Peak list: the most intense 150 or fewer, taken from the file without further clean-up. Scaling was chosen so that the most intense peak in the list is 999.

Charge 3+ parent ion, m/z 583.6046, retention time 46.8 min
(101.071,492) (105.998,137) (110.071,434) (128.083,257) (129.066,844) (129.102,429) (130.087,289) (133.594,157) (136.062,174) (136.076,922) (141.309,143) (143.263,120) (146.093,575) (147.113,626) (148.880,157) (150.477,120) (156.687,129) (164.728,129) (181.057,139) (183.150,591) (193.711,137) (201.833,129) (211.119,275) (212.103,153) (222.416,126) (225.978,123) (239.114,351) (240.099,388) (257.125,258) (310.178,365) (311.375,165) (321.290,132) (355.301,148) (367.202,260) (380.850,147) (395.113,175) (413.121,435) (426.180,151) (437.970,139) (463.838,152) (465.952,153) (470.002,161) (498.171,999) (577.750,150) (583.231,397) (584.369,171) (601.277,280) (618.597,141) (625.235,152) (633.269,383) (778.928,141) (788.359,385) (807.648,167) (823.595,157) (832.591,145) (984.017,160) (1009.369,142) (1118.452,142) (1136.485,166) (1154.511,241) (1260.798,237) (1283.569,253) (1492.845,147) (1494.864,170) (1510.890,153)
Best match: QQPLQGGDHSGNYGYK (90%)
Modified residues: none
Chemical formula: C75H109N23O26
Matched intensity: 37%
Residues whose order the peaks leave open: P3-Q5, G6-H9, S10-Y13
Peaks accounted for:
101.071 → a1
110.071 → Imm-H
129.102 → y1-18
130.087 → y1-17
136.076 → Imm-Y
147.113 → y1
239.114 → b2-18
240.099 → b2-17
257.125 → b2
310.178 → y2
367.202 → y3
577.750 → y11^2
601.277 → b12-18^2
633.269 → y12-17^2
788.359 → y7
1136.485 → y11-18

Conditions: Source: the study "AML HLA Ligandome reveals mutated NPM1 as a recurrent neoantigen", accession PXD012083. Sample from Homo sapiens. The sample: material: peripheral blood mononuclear cells; clinical group: acute myeloid leukemia; extract: HLA-bound peptides (immunoprecipitation). The samples were not digested with a protease. Note that fragmentation was by HCD.